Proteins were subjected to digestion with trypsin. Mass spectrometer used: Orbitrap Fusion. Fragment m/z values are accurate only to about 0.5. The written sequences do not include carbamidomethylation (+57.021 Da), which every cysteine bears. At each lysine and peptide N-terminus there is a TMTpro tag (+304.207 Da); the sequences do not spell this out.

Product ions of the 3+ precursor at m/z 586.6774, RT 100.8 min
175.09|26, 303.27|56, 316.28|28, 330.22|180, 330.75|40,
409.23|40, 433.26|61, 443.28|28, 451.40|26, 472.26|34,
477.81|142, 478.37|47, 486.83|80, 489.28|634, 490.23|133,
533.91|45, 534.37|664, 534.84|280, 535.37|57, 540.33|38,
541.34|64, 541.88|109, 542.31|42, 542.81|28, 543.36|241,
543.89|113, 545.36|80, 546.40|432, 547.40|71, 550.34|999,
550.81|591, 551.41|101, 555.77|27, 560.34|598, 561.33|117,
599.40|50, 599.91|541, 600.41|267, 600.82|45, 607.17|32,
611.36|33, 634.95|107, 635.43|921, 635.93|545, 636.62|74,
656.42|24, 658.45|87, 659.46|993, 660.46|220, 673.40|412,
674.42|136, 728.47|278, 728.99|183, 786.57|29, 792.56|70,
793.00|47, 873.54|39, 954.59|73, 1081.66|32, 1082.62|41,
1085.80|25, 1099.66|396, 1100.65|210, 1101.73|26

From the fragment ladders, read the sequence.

Precursor m/z 586.6774 at 3+ works out to 1757.010 Da neutral mass.

y series, C-terminal end first, starting from the mass of water plus a proton (19.018):
y1 175.09: +156.07 = R
y2 303.27: +128.18 = Q
y3 489.28: +186.01 = W
y4 560.34: +71.06 = A
y5 673.40: +113.06 = L/I
y6 786.57: +113.17 = L/I
y7 873.54: +86.97 = S
y9 1099.66: +226.12 = maybe E + P, or L/I + L/I; order not shown
From the final y ion to the full peptide (MH+): 658.36 = a stretch of undetermined residues

b series, N-terminal end first, starting from the mass of a proton (1.007):
b1 433.26: +432.25 = Q with the terminal +304.21
b2 546.40: +113.14 = L/I
b3 659.46: +113.06 = L/I
b(n) 1085.80: +426.34 = a stretch of undetermined residues

The steps fix QLL[226.12 Da]SLLAWQR, where a mass stands for residues that they leave open. L = Leu or Ile.

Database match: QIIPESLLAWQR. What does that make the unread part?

The gap of 226.12 is PE, calculated 226.095.
The whole peptide comes to 1757.016 Da, against 1757.010 measured.

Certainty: very strong
Fragment assignments:
175.09,y1
303.27,y2
330.22,b3 2+
433.26,b1
472.26,y3-NH3
477.81,b6-H2O 2+
486.83,b6 2+
489.28,y3
490.23,y3 iso1
534.37,b7-H2O 2+
541.34,y9-H2O 2+
543.36,b7 2+ or y4-NH3
546.40,b2
547.40,b2 iso1
550.34,y9 2+
560.34,y4
561.33,y4 iso1
599.91,b8 2+
635.43,b9 2+
656.42,y5-NH3
659.46,b3
660.46,b3 iso1
673.40,y5
674.42,y5 iso1
728.47,b10 2+
786.57,y6
792.56,b11 2+
873.54,y7
954.59,b6-H2O
1082.62,y9-NH3
1085.80,b7
1099.66,y9
1100.65,y9 iso1